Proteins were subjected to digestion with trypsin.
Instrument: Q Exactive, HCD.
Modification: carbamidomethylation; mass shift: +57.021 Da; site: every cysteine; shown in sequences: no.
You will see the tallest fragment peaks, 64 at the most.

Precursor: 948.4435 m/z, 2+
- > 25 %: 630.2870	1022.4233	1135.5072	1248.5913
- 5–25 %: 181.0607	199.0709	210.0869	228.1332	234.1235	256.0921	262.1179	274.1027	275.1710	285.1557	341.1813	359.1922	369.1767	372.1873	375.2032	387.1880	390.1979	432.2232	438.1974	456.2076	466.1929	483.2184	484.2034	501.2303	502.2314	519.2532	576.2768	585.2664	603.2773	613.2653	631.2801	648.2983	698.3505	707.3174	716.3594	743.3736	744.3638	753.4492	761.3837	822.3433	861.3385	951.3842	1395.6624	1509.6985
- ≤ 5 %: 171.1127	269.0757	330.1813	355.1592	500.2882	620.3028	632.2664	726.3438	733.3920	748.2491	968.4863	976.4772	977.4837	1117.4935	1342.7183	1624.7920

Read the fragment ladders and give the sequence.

Neutral mass 1894.872 Da (precursor m/z 948.4435, 2+).

y ions: C-terminus first, starting mass water plus a proton (19.018):
y(n) 275.1710: +256.1532 = possibly K + Q
y(n) 390.1979: +115.0269 = D
y(n) 576.2768: +186.0789 = W
y(n) 707.3174: +131.0406 = M
y(n) 822.3433: +115.0259 = D
y(n) 951.3842: +129.0409 = E
y(n) 1022.4233: +71.0391 = A
y(n) 1135.5072: +113.0839 = L/I
y(n) 1248.5913: +113.0841 = L/I
y(n) 1395.6624: +147.0711 = F
y(n) 1509.6985: +114.0361 = N
Remainder from the last y ion to MH+: 386.18 = unidentified residues

From a start of one proton (1.007), the b ions read from the N-terminal end:
b(n) 274.1027: +273.0954 = possibly C(+57.02) + L/I, or S + W
b(n) 387.1880: +113.0853 = L/I
b(n) 501.2303: +114.0423 = N
b(n) 648.2983: +147.0680 = F
b(n) 761.3837: +113.0854 = L/I

Partial sequence: [273.0954]LNFLLAEDMWD[256.1532]. Each L may be isoleucine.

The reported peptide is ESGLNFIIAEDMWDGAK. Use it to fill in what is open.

ESG weighs 273.096, for the gap of 273.0954.
GAK weighs 256.154, for the gap of 256.1532.
Total: 1894.877 Da calculated, 1894.872 Da from the precursor.

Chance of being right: 0.99
Peaks accounted for: 275.1710 y3, 390.1979 y4, 576.2768 y5, 707.3174 y6, 822.3433 y7, 951.3842 y8, 1022.4233 y9, 1135.5072 y10, 1248.5913 y11, 1395.6624 y12, 1509.6985 y13, 274.1027 b3, 387.1880 b4, 501.2303 b5, 648.2983 b6, 761.3837 b7, 372.1873 y4-18, 1117.4935 y10-18, 199.0709 b2-18, 256.0921 b3-18, 369.1767 b4-18, 483.2184 b5-18, 484.2034 b5-17, 630.2870 b6-18, 743.3736 b7-18, 359.1922 a4, 620.3028 a6, 733.3920 a7, 171.1127 int(GL), 228.1332 int(LN), 234.1235 int(NF-28), 262.1179 int(NF), 285.1557 int(GLN), 375.2032 int(LNF), 432.2232 int(GLNF)